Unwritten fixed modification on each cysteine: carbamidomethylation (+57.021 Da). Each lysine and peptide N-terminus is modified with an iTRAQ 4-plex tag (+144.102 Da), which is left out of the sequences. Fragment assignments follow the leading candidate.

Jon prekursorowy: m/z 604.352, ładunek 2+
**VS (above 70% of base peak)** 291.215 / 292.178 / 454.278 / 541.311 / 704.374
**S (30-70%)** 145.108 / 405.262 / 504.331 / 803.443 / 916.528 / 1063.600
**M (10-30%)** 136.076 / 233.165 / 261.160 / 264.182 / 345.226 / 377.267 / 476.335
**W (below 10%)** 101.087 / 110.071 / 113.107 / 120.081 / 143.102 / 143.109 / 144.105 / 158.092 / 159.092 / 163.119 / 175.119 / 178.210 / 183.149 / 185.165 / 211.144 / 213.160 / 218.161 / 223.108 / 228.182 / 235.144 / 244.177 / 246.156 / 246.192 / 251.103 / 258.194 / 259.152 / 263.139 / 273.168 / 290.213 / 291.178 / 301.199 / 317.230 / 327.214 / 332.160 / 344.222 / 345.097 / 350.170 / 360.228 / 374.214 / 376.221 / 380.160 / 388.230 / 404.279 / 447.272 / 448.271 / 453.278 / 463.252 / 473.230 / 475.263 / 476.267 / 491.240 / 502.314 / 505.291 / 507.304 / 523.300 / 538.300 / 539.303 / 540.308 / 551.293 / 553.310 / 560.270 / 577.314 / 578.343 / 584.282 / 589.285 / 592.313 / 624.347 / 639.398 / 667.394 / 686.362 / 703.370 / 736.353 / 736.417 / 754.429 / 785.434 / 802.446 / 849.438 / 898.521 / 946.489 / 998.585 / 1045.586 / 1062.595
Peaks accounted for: 291.215 [y1] | 454.278 [y2] | 541.311 [y3] | 704.374 [y4] | 803.443 [y5] | 916.528 [y6] | 292.178 [b1] | 405.262 [b2] | 504.331 [b3] | 667.394 [b4] | 754.429 [b5] | 523.300 [y3-H2O] | 686.362 [y4-H2O] | 785.434 [y5-H2O] | 898.521 [y6-H2O] | 736.417 [b5-H2O] | 264.182 [a1] | 377.267 [a2] | 476.335 [a3] | 639.398 [a4] | 185.165 [IV-CO internal] | 213.160 [IV internal] | 223.108 [YS-CO internal] | 235.144 [VY-CO internal] | 251.103 [YS internal] | 263.139 [VY internal] | 332.160 [VYS-H2O internal] | 350.170 [VYS internal] | 376.221 [IVY internal] | 463.252 [IVYS internal] | 120.081 [immonium F] | 136.076 [immonium Y] | 145.108 [intact tag]
ID: FIVYSYK
Confidence: almost certain
Other candidates: none
Modified residues: only the fixed ones
Molecular formula: C55[13C]6H90N10[15N]2O13
Theoretical neutral mass: 1206.6892 Da
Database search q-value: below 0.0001
From protein: Glia maturation factor beta (Gmfb, Q9CQI3)

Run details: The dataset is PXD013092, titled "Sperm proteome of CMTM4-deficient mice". The sample originates from Mus musculus. Recorded for this sample: material: sperm; itraq mix: Cmtm4 knockout and wild type. Enzyme used for proteolysis: trypsin. MS used: Q Exactive.